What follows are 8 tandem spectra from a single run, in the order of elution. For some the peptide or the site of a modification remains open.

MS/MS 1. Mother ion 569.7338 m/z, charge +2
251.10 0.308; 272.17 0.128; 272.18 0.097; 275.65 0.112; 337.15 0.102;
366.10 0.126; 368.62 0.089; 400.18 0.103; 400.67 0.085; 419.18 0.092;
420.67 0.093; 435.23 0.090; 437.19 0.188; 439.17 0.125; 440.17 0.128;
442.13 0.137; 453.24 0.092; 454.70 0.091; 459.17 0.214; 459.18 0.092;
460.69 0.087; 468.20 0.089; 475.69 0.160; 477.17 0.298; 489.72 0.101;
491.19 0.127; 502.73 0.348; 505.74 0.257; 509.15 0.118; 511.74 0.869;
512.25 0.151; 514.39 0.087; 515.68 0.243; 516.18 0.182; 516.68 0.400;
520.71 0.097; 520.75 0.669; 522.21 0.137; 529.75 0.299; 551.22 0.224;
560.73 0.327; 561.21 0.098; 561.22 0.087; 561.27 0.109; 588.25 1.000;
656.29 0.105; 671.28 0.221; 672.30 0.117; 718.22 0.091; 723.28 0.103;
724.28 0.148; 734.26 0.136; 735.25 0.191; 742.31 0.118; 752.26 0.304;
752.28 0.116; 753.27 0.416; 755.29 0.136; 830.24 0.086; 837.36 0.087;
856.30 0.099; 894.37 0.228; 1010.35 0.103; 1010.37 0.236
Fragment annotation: {"y3 +Y(ph)TK": 491.19, "y4 +P": 588.25, "y6 +ST(ph)": 856.30, "y7++ +P": 477.17, "y8 +G": 1010.37, "b5": 551.22, "y5-H3PO4": 671.28, "b8-H3PO4": 894.37, "precursor-H3PO4++": 520.75, "precursor-H2O++": 560.73, "precursor-NH3++": 561.22}
Proposed peptide: KGPST(ph)PY(ph)TK
Confidence in the match: uncertain, 55%
Runners-up: KGPS(ph)TPY(ph)TK - uncertain, 40%

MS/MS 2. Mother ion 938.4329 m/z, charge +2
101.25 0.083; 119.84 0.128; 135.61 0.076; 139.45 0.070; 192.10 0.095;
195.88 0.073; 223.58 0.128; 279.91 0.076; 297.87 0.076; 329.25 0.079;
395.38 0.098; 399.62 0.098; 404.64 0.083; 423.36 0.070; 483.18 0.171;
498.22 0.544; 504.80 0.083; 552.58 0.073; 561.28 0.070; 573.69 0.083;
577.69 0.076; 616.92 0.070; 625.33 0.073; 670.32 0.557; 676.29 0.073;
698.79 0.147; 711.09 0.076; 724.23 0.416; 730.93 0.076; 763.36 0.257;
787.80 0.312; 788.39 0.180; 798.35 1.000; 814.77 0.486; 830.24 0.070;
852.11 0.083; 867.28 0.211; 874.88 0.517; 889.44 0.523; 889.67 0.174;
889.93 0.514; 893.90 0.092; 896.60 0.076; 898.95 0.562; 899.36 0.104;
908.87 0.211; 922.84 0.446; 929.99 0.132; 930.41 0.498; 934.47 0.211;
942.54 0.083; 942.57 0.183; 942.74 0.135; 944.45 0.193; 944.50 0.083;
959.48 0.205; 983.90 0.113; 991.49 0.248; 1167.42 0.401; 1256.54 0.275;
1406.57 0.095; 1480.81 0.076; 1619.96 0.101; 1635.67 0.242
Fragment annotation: {"y6": 934.47, "y7 +G": 991.49, "b9": 798.35, "precursor-H3PO4++": 889.44}
Proposed peptide: PDGPGMTAASGKLY(ph)QFR
Confidence in the match: uncertain, 55%
Runners-up: LWRDGGVQAC(cam)FSRS(ph)R via the M+1 peak - outside chance, 5%; something unlisted - uncertain, 40%

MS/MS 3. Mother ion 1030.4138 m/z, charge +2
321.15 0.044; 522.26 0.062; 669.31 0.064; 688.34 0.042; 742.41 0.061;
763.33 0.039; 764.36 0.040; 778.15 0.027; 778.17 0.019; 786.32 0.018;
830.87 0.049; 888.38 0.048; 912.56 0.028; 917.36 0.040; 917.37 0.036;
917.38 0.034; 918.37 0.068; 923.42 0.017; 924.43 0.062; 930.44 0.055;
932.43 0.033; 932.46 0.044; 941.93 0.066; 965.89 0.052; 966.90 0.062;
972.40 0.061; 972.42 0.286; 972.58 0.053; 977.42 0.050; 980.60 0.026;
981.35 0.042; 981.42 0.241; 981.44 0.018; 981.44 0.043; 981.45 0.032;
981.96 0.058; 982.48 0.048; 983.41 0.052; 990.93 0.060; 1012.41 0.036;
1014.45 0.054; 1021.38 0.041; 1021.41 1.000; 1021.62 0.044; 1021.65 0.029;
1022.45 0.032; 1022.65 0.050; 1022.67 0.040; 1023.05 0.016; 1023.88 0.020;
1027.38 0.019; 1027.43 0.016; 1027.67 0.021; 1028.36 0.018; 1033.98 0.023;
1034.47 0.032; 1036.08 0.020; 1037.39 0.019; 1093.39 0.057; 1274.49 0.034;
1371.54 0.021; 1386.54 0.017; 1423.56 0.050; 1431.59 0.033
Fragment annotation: {"y4": 522.26, "y6 +PS(ph)": 786.32, "y15++": 917.36, "y16++ +P": 965.89, "b11": 1274.49, "b12 +P": 1371.54, "y6-H3PO4": 688.34, "y8-NH3": 1012.41, "precursor-H3PO4++": 981.42, "precursor-H2O++": 1021.41}
Proposed peptide: EPSAY(ph)QSSTRSPS(ph)PYSR
Confidence in the match: uncertain, 45%
Runners-up: EPSAYQSSTRS(ph)PS(ph)PYSR - outside chance, 20%; EPSAYQSS(ph)TRSPS(ph)PYSR - outside chance, 5%; something unlisted - outside chance, 30%

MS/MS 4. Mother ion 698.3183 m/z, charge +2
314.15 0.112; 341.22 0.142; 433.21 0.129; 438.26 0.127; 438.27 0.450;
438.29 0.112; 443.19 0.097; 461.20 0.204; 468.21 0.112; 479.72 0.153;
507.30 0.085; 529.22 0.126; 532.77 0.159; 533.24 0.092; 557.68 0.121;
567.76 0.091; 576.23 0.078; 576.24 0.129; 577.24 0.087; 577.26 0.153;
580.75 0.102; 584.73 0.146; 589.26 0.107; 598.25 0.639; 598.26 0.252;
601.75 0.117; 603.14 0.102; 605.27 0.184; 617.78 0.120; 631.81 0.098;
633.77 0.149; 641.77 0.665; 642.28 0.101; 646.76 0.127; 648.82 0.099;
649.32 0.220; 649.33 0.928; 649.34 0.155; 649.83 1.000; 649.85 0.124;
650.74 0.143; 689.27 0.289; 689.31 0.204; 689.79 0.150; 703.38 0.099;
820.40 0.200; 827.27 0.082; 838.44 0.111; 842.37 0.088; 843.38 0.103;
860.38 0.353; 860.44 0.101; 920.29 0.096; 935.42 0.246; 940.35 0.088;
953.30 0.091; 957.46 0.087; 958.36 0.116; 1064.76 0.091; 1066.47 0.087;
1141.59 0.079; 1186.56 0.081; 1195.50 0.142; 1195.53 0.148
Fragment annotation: {"y3 +PPK": 341.22, "y4 +P": 438.27, "y5 +S(ph)": 605.27, "y7 +SK": 820.40, "y8 +D": 935.42, "y8++": 468.21, "y10 +ME": 1195.50, "y10++": 598.26, "y11++ +S": 641.77, "b4": 461.20, "b5 +D": 576.23, "b8 +SKS(ph)": 958.36, "y10-H2O++": 589.26, "b3-H2O": 314.15, "b4-H2O": 443.19, "b8-H3PO4": 860.38, "b8-H2O": 940.35, "a4": 433.21, "precursor-H3PO4++": 649.33, "precursor-H2O++": 689.31, "precursor-NH3++": 689.79, "precursor-H3PO4++ isotope": 649.83}
Proposed peptide: LSMEDSKS(ph)PPPK
Confidence in the match: probable, 90%
Runners-up: LSMEDS(ph)KSPPPK - outside chance, 10%
Precursor mass error: +4.8 ppm
Bonds covered: 7 of 11

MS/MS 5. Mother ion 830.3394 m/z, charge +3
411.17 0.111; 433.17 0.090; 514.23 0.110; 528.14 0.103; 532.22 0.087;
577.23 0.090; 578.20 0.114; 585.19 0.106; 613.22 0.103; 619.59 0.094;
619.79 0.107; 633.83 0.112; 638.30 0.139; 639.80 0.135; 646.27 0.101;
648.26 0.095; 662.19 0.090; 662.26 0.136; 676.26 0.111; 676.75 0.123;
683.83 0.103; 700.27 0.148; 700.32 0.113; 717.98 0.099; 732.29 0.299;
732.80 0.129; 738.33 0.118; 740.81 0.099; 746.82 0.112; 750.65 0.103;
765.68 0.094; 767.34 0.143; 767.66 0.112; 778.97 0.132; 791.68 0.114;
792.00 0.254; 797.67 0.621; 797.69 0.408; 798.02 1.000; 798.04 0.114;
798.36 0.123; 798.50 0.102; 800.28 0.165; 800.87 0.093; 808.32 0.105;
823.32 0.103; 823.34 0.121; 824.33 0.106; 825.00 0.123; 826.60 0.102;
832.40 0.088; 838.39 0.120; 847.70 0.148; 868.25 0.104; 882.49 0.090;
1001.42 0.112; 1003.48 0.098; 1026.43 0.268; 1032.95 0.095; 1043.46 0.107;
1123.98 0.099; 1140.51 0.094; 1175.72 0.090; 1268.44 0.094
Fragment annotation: {"y3 +S(ph)PK": 411.17, "y10": 1026.43, "y12++ +VL": 619.79, "y13++ +Q": 683.83, "y15++ +HP": 800.87, "y18++ +S(ph)PH": 1001.42, "b12++": 732.29, "y21-H3PO4++": 1140.51, "b10-H3PO4++": 577.23, "b14-NH3++": 823.32, "precursor-H3PO4+++": 797.67, "precursor-H2O+++": 824.33}
Proposed peptide: (pyro)-QESC(cam)S(ph)PHHPQVLAQQGSGSS(ph)PK
Confidence in the match: uncertain, 60%
Runners-up: (pyro)-QESC(cam)S(ph)PHHPQVLAQQGS(ph)GSSPK - outside chance, 15%; (pyro)-QESC(cam)S(ph)PHHPQVLAQQGSGS(ph)SPK - outside chance, 10%; something unlisted - outside chance, 15%

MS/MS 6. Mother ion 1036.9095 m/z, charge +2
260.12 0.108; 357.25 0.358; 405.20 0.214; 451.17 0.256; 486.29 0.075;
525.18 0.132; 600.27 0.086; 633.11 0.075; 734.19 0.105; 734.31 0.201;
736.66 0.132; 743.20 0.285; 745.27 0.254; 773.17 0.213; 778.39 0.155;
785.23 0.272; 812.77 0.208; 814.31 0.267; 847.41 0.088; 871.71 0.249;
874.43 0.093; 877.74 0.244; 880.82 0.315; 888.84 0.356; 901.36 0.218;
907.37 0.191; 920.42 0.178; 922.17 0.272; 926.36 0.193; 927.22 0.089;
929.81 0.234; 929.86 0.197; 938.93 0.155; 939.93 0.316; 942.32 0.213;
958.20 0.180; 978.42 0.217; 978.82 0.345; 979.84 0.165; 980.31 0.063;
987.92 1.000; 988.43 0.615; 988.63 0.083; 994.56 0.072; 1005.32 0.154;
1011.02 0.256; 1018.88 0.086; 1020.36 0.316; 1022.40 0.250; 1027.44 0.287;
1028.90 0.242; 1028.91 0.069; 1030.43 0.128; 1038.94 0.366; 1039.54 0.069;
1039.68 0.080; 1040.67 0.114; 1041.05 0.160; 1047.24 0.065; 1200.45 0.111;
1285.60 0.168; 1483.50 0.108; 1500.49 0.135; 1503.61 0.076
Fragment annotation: {"y3 +IPK": 357.25, "y4 +E": 486.29, "y6 +YE": 778.39, "y12": 1503.61, "b13-H3PO4++": 745.27, "precursor-H3PO4++": 987.92}
Proposed peptide: T(ph)ASETRS(ph)EGSEYEEIPK
Confidence in the match: outside chance, 15%
Runners-up: TASETRS(ph)EGS(ph)EYEEIPK - outside chance, 15%; T(ph)ASETRSEGS(ph)EYEEIPK - outside chance, 10%; TASET(ph)RS(ph)EGSEYEEIPK - outside chance, 10%; something unlisted - uncertain, 50%

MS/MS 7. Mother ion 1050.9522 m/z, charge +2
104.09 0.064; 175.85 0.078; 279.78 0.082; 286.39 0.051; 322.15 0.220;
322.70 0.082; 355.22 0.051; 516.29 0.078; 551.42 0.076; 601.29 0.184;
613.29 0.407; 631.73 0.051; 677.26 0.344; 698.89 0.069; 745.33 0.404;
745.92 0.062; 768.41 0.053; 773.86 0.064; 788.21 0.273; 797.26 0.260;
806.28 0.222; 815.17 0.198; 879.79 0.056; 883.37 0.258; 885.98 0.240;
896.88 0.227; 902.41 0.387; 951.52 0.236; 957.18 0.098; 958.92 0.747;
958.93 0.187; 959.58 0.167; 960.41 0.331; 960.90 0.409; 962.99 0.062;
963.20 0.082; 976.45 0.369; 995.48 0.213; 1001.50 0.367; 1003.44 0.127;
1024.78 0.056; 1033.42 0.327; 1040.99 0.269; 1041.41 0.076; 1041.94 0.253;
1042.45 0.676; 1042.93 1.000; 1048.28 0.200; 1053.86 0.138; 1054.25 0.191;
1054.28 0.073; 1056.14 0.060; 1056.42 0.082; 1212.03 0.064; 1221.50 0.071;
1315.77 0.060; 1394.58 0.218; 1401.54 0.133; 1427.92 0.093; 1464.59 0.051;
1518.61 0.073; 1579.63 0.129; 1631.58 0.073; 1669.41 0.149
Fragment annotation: {"y13": 1579.63, "y16++ +HIS": 958.92, "b3 +SPH": 322.15, "b8": 883.37, "precursor-H2O++": 1041.94, "precursor-NH3++": 1042.45}
Proposed peptide: SPHISNC(cam)SVASDY(ph)LDLDK
Confidence in the match: uncertain, 55%
Runners-up: something unlisted - uncertain, 45%

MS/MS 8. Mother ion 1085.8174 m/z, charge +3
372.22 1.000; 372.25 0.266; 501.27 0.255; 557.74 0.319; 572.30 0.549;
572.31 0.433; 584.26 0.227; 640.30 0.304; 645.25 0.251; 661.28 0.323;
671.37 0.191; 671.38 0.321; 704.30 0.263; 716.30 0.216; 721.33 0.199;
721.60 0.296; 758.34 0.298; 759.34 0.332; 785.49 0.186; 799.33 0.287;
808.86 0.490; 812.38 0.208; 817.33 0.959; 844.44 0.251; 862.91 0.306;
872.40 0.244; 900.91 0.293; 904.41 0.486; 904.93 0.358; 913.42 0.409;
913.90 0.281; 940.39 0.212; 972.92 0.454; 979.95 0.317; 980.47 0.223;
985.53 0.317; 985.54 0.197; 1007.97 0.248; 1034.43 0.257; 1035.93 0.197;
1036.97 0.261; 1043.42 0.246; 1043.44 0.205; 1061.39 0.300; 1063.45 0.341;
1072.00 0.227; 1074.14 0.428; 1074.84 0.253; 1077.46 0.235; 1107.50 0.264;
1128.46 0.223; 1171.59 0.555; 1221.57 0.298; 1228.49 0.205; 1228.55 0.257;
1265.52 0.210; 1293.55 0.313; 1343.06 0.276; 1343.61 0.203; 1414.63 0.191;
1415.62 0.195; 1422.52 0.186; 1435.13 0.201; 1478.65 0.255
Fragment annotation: {"y3 +PQK": 372.22, "y4 +E": 501.27, "y5 +A": 572.31, "y6 +V": 671.37, "y9 +SNL": 985.53, "y11 +GE": 1171.59, "y12 +Y(ph)": 1414.63, "y13++ +T": 758.34, "y14++ +T": 808.86, "y18++": 1007.97, "y19++ +Q": 1072.00, "y20++ +A": 1107.50, "y16-H2O++": 913.90, "b8-NH3": 799.33, "y12 isotope": 1415.62}
Proposed peptide: TAQQNGDTPEAQGLDITTY(ph)GESNLVAEPQK
Confidence in the match: probable, 90%
Precursor mass error: -9.6 ppm
Bonds covered: 12 of 29

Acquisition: Sample: Homo sapiens. Sample conditions: strain: HEK293T; material: cell lysate; extract: TiO2 phosphopeptide enrichment. Proteins were subjected to digestion with trypsin.